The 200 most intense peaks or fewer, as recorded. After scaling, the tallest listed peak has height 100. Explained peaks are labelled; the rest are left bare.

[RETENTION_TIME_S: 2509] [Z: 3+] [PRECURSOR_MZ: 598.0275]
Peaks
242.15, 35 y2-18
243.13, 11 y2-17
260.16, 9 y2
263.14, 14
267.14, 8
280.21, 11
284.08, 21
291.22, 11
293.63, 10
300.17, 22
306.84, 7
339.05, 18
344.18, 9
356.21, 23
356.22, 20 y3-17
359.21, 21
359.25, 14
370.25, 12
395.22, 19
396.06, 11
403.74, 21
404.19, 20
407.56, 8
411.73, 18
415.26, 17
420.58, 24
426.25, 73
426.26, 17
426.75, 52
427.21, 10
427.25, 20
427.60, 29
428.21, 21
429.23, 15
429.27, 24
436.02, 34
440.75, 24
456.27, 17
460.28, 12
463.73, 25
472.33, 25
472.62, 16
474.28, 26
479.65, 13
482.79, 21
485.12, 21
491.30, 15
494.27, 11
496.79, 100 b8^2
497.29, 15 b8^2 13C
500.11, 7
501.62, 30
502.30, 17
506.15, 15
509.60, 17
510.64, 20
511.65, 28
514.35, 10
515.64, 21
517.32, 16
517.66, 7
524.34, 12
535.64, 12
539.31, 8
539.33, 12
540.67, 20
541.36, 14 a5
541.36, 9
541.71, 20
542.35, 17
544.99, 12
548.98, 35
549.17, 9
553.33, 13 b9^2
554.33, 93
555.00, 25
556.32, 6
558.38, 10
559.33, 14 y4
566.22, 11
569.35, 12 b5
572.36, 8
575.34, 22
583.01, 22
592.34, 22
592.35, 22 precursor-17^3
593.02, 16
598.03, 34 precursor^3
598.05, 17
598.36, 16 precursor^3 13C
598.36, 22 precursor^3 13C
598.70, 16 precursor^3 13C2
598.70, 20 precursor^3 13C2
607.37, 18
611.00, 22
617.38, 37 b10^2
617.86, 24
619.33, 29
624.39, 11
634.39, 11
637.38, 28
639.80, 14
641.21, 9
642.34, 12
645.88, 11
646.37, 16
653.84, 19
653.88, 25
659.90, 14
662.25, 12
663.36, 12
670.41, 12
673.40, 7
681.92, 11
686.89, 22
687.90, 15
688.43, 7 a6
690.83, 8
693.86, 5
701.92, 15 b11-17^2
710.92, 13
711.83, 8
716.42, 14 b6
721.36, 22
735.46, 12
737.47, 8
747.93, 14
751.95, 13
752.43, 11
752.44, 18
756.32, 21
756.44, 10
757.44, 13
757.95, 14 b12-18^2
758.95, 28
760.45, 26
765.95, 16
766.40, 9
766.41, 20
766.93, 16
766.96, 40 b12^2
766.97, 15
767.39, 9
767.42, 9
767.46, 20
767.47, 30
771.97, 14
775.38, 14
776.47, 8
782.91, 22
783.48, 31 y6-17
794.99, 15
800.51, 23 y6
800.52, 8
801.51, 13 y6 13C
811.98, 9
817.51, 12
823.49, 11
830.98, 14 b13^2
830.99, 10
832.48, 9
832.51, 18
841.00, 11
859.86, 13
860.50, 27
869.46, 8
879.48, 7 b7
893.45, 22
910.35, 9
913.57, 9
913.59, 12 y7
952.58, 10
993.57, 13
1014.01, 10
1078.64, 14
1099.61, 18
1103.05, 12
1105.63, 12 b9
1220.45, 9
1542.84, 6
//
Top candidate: IGKRNFYIIKWLQL [high, 90%]
Monoisotopic mass: 1791.0559 Da; Mass error: +2.6 ppm; Cleavages seen: 8 of 13; Protein: Tyrosine--tRNA ligase, mitochondrial (Yars2, Q8BYL4); Location: 459-472; Species: Mus musculus; Precursor neutral mass: 1791.061 Da; Residues whose order the peaks leave open: I1-N5, W11-L12

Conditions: Species: Mus musculus. Data were acquired on peptides that had not been treated with a protease. What were the spectra measured on? timsTOF HT.